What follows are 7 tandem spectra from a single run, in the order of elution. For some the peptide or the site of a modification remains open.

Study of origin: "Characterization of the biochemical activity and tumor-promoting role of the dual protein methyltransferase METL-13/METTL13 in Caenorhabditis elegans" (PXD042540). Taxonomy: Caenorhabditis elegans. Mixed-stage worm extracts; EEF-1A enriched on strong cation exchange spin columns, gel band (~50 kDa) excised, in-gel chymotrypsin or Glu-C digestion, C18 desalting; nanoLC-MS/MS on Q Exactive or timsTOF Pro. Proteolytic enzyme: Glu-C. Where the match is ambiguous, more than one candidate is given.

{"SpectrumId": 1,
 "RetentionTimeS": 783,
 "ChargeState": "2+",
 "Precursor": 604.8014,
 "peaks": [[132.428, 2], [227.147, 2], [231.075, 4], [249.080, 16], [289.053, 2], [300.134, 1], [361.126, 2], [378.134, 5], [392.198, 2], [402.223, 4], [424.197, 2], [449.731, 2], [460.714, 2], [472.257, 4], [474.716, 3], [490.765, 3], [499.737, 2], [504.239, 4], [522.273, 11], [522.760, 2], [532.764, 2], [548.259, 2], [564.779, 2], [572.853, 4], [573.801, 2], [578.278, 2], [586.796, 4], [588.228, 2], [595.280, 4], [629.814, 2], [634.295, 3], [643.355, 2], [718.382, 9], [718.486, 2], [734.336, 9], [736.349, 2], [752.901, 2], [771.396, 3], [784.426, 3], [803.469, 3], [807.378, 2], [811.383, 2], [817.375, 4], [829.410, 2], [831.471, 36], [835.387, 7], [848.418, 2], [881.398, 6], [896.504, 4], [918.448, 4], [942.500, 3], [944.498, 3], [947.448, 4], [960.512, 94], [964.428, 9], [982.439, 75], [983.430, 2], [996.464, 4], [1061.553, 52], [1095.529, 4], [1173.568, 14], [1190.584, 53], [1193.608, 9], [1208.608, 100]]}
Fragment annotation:
* 1208.608 = precursor
* 960.512 = b_8
* 982.439 = y_8
* 1061.553 = b_9
* 831.471 = b_7
* 522.273 = b_9-18^2
* 718.382 = b_6
* 964.428 = y_8-18
* 881.398 = y_7
* 1095.529 = y_9
* 918.448 = y_8-64
* 942.500 = b_8-18
* 803.469 = a_7
* 548.259 = y_9^2
* 522.760 = b_9-17^2
Top candidate: LITKDM[+15.9949]IETE - 99%
PTMs: oxidation on M6
Calculated mass: 1207.6006 Da
Bond coverage: 7 of 9
From protein: Pseudouridylate synthase 1 homolog (pus-1, Q9XXN0)
Residues: 328-337
Observed mass: 1207.588 Da

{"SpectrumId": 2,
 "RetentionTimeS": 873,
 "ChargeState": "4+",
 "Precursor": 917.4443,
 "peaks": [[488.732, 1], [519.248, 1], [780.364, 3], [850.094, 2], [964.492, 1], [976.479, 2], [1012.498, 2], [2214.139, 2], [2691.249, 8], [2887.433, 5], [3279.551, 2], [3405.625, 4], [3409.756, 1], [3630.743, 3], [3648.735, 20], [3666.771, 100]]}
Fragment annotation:
* 3666.771 = precursor
* 2691.249 = b_26
* 2887.433 = b_28
* 3405.625 = b_32
* 780.364 = y_6
* 976.479 = y_8
* 2214.139 = b_20-18
* 488.732 = y_8^2
* 519.248 = y_4
Top candidate: SKGKITYLKGEAM[+15.9949]QYDLSTTGGNSGSPVFNEKNE - 60%
Observed mass: 3665.748 Da

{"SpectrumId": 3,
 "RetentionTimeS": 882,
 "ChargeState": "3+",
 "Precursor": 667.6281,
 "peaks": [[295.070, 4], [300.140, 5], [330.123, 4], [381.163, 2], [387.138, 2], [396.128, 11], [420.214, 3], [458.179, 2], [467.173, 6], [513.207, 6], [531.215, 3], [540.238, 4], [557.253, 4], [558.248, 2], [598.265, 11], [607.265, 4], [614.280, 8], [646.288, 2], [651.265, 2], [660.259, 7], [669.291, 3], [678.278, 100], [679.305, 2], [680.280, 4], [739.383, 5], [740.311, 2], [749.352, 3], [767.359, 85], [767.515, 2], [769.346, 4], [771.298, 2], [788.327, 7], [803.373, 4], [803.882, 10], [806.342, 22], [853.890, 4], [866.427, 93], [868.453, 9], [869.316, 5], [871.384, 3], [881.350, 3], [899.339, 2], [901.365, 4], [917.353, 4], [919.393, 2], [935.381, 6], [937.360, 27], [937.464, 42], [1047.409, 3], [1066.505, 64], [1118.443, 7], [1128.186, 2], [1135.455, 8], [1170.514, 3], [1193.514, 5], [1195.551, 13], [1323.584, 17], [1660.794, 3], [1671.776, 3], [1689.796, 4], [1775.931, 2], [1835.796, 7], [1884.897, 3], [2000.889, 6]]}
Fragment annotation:
* 678.278 = y_6
* 866.427 = b_8
* 767.359 = b_7
* 1066.505 = b_10
* 937.464 = b_9
* 806.342 = y_7
* 1195.551 = b_11
* 614.280 = y_6-64
* 1135.455 = y_10
* 1835.796 = b_17-18
* 1118.443 = y_10-17
* 788.327 = y_7-18
* 660.259 = y_6-18
* 2000.889 = precursor
* 935.381 = y_8
* 540.238 = b_5
* 749.352 = b_7-18
* 1047.409 = y_9-17
* 871.384 = y_8-64
* 651.265 = b_6-17
Top candidate: PPTEDQVVAEEQPNATM[+15.9949]E - 90%
PTMs: oxidation on M17
Calculated mass: 1999.8681 Da
Bond coverage: 7 of 17
From protein: Isoform b of Protein unc-87 (unc-87, P37806-2)
Residues: 2-19
Observed mass: 1999.862 Da

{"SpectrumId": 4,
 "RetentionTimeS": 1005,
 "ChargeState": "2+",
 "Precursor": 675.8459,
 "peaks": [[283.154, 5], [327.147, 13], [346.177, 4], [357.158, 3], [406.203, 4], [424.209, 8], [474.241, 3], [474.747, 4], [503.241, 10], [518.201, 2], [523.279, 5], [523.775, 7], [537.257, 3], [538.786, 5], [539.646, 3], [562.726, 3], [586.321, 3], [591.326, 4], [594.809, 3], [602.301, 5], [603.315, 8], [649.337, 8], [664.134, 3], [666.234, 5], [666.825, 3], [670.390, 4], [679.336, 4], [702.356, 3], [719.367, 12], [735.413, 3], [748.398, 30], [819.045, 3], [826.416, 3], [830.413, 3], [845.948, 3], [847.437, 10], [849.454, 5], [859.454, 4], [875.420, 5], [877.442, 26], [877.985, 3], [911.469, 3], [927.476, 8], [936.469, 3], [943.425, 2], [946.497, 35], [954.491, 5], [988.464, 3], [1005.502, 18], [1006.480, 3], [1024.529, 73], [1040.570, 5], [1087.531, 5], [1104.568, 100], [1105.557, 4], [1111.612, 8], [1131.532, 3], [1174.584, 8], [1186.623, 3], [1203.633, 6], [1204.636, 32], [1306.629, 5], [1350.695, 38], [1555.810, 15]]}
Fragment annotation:
* 1104.568 = b_11
* 1024.529 = y_9
* 1350.695 = precursor
* 748.398 = b_8
* 877.442 = b_9
* 1005.502 = b_10
* 927.476 = y_8
* 649.337 = b_7
* 1203.633 = b_12
* 1087.531 = b_11-17
* 679.336 = int PPQVEQ
* 406.203 = b_5-18
* 988.464 = b_10-17
* 1186.623 = b_12-17
Top candidate: SAPAPPQVEQVVE - 99%
PTMs: none
Calculated mass: 1349.6827 Da
Bond coverage: 8 of 12
From protein: Nucleolar protein 16 (CELE_F49E2.5, A0A4V0IKJ7)
Residues: 399-411
Observed mass: 1349.677 Da

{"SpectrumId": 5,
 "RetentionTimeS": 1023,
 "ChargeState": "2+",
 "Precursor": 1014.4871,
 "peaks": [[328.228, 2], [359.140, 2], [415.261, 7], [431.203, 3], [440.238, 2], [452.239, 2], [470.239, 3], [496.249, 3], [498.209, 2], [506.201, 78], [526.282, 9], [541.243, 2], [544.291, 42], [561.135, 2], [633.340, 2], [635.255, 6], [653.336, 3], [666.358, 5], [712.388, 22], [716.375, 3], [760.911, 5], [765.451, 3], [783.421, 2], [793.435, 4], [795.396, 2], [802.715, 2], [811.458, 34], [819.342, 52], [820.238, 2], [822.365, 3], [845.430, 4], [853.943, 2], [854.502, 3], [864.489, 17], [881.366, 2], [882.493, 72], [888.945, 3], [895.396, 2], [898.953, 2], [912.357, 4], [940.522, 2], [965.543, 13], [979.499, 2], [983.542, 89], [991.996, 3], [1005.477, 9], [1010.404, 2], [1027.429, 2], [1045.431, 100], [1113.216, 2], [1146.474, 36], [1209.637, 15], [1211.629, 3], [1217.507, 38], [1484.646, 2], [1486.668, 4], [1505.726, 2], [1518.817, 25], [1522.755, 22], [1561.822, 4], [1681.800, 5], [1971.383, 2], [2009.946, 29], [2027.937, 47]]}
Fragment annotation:
* 1045.431 = y_10
* 983.542 = b_10
* 506.201 = y_5
* 882.493 = b_9
* 819.342 = y_8
* 544.291 = b_5
* 1217.507 = y_12
* 1146.474 = y_11
* 811.458 = b_8
* 1522.755 = b_15
* 712.388 = b_7
* 864.489 = b_9-18
* 1209.637 = b_12
* 965.543 = b_10-18
* 526.282 = b_5-18
* 1005.477 = precursor-18^2
* 415.261 = b_4
* 635.255 = y_6
* 793.435 = b_8-18
* 854.502 = a_9
* 1484.646 = y_15
* 1027.429 = y_10-18
Top candidate: TTIVEPAVATPEPSEPSSSE - 90%
PTMs: none
Calculated mass: 2026.9583 Da
Bond coverage: 9 of 19
From protein: Chromo domain-containing protein cec-1 (cec-1, P34618)
Residues: 245-264
Observed mass: 2026.960 Da

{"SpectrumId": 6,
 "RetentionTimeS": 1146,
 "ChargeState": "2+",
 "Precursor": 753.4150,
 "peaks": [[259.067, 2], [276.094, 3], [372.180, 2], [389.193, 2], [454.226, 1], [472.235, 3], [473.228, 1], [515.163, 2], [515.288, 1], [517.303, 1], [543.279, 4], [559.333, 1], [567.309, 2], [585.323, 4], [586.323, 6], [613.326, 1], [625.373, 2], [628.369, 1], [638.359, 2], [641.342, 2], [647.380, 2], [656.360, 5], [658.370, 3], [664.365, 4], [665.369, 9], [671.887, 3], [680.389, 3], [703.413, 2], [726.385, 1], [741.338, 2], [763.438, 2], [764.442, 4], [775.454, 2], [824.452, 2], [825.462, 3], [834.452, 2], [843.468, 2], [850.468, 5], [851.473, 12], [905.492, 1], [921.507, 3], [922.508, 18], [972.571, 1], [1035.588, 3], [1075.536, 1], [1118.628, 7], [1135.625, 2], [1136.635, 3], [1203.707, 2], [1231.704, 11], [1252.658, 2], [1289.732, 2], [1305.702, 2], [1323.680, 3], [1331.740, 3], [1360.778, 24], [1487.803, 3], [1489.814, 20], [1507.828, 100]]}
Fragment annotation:
* 1118.628 = y_10-17
* 656.360 = b_7
* 850.468 = y_7
* 664.365 = y_5
* 585.323 = b_6
* 921.507 = y_8
* 472.235 = b_5
* 1136.635 = y_10+i
* 567.309 = b_6-18
* 1135.625 = y_10
* 372.180 = y_3-17
* 638.359 = b_7-18
* 763.438 = y_6
* 824.452 = b_9-18
* 628.369 = a_7
* 454.226 = b_5-18
Top candidate: LAADTLASVKFIQE - 90%
PTMs: none
Calculated mass: 1504.8137 Da
Bond coverage: 6 of 13
From protein: Eukaryotic peptide chain release factor subunit 1 (erfa-1, O16520)
Residues: 278-291
Observed mass: 1504.815 Da

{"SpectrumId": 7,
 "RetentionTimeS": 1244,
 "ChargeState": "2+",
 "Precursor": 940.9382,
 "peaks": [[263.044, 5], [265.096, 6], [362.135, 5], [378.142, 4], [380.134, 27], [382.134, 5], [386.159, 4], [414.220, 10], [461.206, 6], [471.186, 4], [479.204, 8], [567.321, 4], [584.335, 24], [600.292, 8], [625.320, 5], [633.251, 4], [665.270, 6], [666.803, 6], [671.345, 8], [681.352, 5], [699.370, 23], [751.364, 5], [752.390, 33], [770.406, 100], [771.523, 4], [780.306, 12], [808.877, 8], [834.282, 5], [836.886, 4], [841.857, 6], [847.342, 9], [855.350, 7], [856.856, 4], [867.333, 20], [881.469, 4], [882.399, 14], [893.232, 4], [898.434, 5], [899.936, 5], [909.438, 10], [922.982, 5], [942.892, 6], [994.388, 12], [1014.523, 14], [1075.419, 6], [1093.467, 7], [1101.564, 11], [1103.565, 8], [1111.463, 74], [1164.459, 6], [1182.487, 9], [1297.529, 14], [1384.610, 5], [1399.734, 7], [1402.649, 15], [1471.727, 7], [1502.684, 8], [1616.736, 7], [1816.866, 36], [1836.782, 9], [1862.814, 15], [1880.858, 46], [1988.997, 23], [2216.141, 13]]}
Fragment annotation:
* 770.406 = b_8
* 1111.463 = y_10
* 1880.858 = precursor
* 752.390 = b_8-18
* 584.335 = b_6
* 699.370 = b_7
* 867.333 = y_8
* 1402.649 = b_14
* 1297.529 = y_12
* 1014.523 = b_10
* 780.306 = y_7
* 1101.564 = b_11
* 1182.487 = y_11
* 1093.467 = y_10-18
* 1616.736 = b_16
* 461.206 = y_4-18
* 665.270 = y_6
* 362.135 = y_3-18
* 681.352 = b_7-18
* 567.321 = b_6-17
* 633.251 = int PFSDDA
Top candidate: QLATAVDAPFSDDAVDM[+15.9949]V - 90%
PTMs: oxidation on M17
Calculated mass: 1879.8510 Da
Bond coverage: 8 of 17
From protein: Phosphorylated adapter RNA export protein (CELE_Y71H2B.2, Q9N4E8)
Residues: 324-341
Observed mass: 1879.862 Da